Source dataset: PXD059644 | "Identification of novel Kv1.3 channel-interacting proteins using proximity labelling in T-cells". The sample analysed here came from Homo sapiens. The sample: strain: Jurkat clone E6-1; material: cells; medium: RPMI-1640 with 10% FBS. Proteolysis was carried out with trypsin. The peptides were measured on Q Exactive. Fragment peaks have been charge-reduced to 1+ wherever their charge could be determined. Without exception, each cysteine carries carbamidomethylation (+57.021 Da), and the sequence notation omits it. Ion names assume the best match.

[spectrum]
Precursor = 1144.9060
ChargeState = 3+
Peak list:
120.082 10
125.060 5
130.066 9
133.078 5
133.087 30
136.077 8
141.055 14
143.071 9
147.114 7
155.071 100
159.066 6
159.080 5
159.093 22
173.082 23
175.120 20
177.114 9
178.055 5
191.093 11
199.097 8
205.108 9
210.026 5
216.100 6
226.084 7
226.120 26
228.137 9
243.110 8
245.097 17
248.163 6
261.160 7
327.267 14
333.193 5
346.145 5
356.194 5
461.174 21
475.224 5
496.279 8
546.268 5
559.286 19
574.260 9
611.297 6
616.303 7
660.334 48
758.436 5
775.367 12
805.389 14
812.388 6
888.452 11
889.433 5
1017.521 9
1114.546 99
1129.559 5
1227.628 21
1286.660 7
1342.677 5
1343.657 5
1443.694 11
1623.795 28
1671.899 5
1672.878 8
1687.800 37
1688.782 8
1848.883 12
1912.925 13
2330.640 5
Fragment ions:
120.082: imm(F)
136.077: imm(Y)
175.120: y1+
261.160: b2+
333.193: y3+
346.145: internal PM[Oxidation]T
461.174: internal PM[Oxidation]TD
559.286: y5+
574.260: internal PM[Oxidation]TDL
660.334: y6+
775.367: y7+
888.452: y8+
1114.546: y10+
1227.628: y11+
1342.677: y12+
1443.694: y13+
1623.795: y15-CH4SO+
1687.800: y15+
1912.925: y17+
Leading candidate: FLSQVLGVQNYASIPQPM[Oxidation]TDLPELDTPESAR - 0.90
Mods: oxidation on M18; Elemental formula: C151H238N38O51S; Intensity explained: 44%; Source protein: Protein transport protein Sec24A (SEC24A, O95486); Organism: Homo sapiens